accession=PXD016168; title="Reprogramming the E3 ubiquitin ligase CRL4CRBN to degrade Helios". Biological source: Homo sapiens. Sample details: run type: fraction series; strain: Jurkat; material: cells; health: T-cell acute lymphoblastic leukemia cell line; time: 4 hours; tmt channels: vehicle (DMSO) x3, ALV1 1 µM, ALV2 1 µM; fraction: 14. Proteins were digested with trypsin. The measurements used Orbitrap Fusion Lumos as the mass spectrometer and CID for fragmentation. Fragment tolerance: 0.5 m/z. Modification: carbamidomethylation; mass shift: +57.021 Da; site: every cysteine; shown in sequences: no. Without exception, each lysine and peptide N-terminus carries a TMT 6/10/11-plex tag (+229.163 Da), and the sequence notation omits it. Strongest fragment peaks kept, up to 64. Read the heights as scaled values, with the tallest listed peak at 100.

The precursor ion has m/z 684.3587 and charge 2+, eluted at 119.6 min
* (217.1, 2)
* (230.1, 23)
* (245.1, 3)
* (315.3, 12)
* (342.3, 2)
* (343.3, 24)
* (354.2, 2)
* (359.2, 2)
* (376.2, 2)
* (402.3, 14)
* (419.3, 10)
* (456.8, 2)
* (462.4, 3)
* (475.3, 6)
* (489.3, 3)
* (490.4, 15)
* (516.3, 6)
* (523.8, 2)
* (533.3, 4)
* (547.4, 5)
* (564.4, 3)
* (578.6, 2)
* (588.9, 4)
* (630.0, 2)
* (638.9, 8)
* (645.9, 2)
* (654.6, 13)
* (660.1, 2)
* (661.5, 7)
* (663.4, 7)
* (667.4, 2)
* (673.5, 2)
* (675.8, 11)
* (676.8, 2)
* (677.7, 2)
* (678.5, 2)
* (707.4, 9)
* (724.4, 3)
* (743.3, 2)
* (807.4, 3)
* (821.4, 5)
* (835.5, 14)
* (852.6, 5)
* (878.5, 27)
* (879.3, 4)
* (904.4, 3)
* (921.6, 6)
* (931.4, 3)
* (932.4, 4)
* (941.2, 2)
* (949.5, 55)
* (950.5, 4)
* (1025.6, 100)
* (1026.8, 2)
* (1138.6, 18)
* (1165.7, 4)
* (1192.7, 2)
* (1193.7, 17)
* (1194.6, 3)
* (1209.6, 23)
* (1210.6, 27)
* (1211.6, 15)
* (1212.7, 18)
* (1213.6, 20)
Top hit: IFGCQNPFR, near certain
Chemical formula: C59[13C]4H95N16[15N]O15S | Theoretical neutral mass: 1366.7019 Da | Order taken from the database: P7-F8
Fragment matches: 419.3 y3 +PFR | 533.3 y4 +N | 661.5 y5 +Q | 821.4 y6 +C | 878.5 y7 +G | 1025.6 y8 +F | 343.3 b1 +I | 490.4 b2 +F | 547.4 b3 +G | 707.4 b4 +C | 835.5 b5 +Q | 949.5 b6 +N | 1193.7 b8 +PF | 402.3 y3-17 | 516.3 y4-17 | 932.4 b6-17 | 315.3 a1 | 462.4 a2 | 921.6 a6 | 1165.7 a8 | 675.8 prec-18^2+ | 879.3 y7 iso1 | 950.5 b6 iso1 | 1194.6 b8 iso1